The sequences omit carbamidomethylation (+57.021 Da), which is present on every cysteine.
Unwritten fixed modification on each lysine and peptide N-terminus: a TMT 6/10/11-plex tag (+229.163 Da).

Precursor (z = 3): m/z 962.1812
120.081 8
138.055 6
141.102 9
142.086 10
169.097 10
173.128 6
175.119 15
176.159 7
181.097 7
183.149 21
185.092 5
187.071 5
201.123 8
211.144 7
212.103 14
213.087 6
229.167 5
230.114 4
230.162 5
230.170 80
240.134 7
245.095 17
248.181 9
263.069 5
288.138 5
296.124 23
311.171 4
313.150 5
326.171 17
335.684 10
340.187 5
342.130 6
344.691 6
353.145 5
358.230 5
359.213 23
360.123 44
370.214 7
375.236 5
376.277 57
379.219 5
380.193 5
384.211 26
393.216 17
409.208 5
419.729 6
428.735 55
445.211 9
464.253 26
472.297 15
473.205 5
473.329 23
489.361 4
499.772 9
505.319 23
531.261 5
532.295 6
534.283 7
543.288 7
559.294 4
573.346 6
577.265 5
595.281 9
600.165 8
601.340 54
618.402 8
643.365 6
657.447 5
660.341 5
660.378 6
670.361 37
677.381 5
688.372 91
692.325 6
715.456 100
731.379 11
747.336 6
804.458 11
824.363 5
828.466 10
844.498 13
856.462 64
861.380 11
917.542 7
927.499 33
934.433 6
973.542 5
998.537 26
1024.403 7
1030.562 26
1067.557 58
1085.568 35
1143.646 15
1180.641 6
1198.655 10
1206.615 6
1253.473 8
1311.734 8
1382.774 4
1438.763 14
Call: ELESPAAASLLAPM(+15.99)DLGEEPLEK
P(correct): 0.99
Mods: oxidation on M14; Chemical formula: C121[13C]8H212N26[15N]2O43S; Calculated monoisotopic mass: 2883.5193 Da; Mass error: +0.9 ppm; Matched intensity: 66%; Cleavages seen: 19 of 22; Neutral mass: 2883.522 Da; Residues the ladder does not order: P5-A6, P13-D15
Annotated peaks:
ion	m/z
internal-PA-CO	141.102
internal-PA	169.097
internal-SL-CO	173.128
internal-PL-CO	183.149
internal-SP	185.092
internal-GE	187.071
internal-SL	201.123
internal-PL	211.144
internal-AAS-H2O	212.103
internal-AAS	230.114
whole tag	230.170
internal-PAA	240.134
internal-PM(+15.99)	245.095
internal-M(+15.99)D	263.069
internal-PAAA	311.171
internal-EPL	340.187
y4++	358.230
b1	359.213
internal-PM(+15.99)D	360.123
y1	376.277
b2	472.297
internal-PM(+15.99)DL	473.205
y2	505.319
a3	573.346
b3	601.340
y3	618.402
a4	660.378
b4-H2O	670.361
b4	688.372
y4	715.456
a6	828.466
y5	844.498
b6	856.462
b7	927.499
y6	973.542
b8	998.537
y7	1030.562
b9-H2O	1067.557
b9	1085.568
y8	1143.646
b10-H2O	1180.641
b10	1198.655
b11	1311.734
b12	1382.774
y11-CH4SO	1438.763

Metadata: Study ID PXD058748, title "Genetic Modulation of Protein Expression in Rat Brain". The sample material stems from Rattus norvegicus. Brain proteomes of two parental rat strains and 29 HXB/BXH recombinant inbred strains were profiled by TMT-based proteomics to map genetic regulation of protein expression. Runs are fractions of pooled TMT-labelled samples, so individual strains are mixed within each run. The sample: material: whole brain. The sample was digested using trypsin. Spectra from Orbitrap Fusion, fragmentation method HCD.